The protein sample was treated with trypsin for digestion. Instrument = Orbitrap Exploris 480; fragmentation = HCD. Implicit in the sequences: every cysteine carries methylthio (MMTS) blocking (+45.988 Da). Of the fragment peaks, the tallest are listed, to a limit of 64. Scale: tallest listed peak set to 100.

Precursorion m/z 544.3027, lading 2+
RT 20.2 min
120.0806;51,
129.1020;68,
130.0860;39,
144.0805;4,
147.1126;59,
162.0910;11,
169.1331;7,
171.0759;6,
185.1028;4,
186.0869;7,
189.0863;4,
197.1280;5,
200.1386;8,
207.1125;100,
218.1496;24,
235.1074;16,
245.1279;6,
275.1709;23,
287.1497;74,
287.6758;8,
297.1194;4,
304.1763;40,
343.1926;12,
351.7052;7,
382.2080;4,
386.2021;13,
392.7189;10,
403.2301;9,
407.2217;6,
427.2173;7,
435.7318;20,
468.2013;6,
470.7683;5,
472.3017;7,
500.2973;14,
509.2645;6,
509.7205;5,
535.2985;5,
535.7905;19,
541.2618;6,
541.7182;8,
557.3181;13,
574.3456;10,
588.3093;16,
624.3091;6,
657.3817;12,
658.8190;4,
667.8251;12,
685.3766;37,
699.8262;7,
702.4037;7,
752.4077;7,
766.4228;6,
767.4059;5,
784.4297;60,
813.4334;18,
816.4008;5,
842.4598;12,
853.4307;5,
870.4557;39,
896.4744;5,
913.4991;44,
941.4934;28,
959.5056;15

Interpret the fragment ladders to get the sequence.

For precursor m/z 544.3027 and charge 2+: neutral mass 1086.591 Da.

The y series is read from the C-terminus and starts from water plus a proton (19.018):
y1 147.1126: +128.0948 = K
y2 218.1496: +71.0370 = A
y3 275.1709: +57.0213 = G
y4 403.2301: +128.0592 = Q
y6 588.3093: +185.0792 = a gap that may be A + N, or G + Q (this step gives no order)
y8 784.4297: +196.1204 = a gap that may be P + V (this step gives no order)
Last y ion to MH+: 303.17 = a gap that may be F + R (this step gives no order)

b ladder as read from the N-terminus, with a proton (1.007) as the base:
b2 304.1763: +303.1690 = a gap that may be F + R (this step gives no order)
b4 500.2973: +196.1210 = a gap that may be P + V (this step gives no order)
b5 557.3181: +57.0208 = G
b6 685.3766: +128.0585 = Q
b7 813.4334: +128.0568 = Q
b8 870.4557: +57.0223 = G
b9 941.4934: +71.0377 = A
MH+ minus water minus the last b ion: 128.09 = K

Putting the steps together: [gap 303.1690][gap 196.1210]GQQGAK. This is not a full sequence.

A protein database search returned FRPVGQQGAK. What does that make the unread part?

Gap 303.1690 -> FR (303.170)
Gap 196.1210 -> PV (196.121)
The whole peptide comes to 1086.593 Da, against 1086.591 measured.

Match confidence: near certain, 99%
Ion assignments: 120.0806 -> immonium F; 129.1020 -> y1-H2O; 130.0860 -> y1-NH3; 147.1126 -> y1; 169.1331 -> int PV-CO; 186.0869 -> int GQ; 197.1280 -> int PV; 200.1386 -> y2-H2O; 218.1496 -> y2; 275.1709 -> y3; 287.1497 -> b2-NH3; 304.1763 -> b2; 343.1926 -> b6++; 382.2080 -> int PVGQ; 386.2021 -> y4-NH3; 392.7189 -> y8++; 403.2301 -> y4; 407.2217 -> b7++; 427.2173 -> b8-NH3++; 435.7318 -> b8++; 470.7683 -> y9++; 472.3017 -> a4; 500.2973 -> b4; 535.2985 -> p-H2O++; 535.7905 -> p-NH3++; 557.3181 -> b5; 588.3093 -> y6; 657.3817 -> a6; 685.3766 -> b6; 767.4059 -> y8-NH3; 784.4297 -> y8; 813.4334 -> b7; 842.4598 -> a8; 853.4307 -> b8-NH3; 870.4557 -> b8; 913.4991 -> a9; 941.4934 -> b9